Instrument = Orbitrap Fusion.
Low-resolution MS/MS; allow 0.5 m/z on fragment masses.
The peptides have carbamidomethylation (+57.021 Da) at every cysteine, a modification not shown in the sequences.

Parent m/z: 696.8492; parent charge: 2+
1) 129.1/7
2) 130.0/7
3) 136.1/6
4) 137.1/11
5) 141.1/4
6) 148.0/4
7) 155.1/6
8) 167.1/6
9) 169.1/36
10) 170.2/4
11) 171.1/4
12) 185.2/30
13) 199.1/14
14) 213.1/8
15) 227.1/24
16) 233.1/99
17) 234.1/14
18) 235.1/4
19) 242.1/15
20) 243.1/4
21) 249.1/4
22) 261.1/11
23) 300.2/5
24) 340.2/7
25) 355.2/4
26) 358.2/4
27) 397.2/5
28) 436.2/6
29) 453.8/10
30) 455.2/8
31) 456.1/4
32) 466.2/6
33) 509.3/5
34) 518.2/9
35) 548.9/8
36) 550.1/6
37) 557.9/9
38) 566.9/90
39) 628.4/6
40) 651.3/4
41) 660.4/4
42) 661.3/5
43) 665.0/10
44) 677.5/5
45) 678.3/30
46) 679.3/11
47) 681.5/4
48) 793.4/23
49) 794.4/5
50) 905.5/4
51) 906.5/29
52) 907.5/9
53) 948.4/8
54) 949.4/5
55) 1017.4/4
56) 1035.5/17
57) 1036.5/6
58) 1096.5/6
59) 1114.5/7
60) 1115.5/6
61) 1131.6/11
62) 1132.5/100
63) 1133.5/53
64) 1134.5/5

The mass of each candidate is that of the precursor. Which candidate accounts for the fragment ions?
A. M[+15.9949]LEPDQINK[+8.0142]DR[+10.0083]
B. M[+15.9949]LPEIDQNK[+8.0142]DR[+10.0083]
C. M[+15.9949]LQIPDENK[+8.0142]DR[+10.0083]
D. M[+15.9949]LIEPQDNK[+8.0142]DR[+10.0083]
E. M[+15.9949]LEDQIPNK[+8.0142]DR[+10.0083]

Answer: B

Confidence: 0.99
Interpreted peaks: 185.2 y1, 300.2 y2, 436.2 y3, 678.3 y5, 793.4 y6, 397.2 y6++, 906.5 y7, 453.8 y7++, 1035.5 y8, 518.2 y8++, 1132.5 y9, 566.9 y9++, 261.1 b2, 358.2 b3, 167.1 y1-H2O, 660.4 y5-H2O, 661.3 y5-NH3, 1017.4 y8-H2O, 1114.5 y9-H2O, 557.9 y9-H2O++, 340.2 b3-H2O, 233.1 a2, 679.3 y5 13C, 794.4 y6 13C, 907.5 y7 13C, 1036.5 y8 13C, 1133.5 y9 13C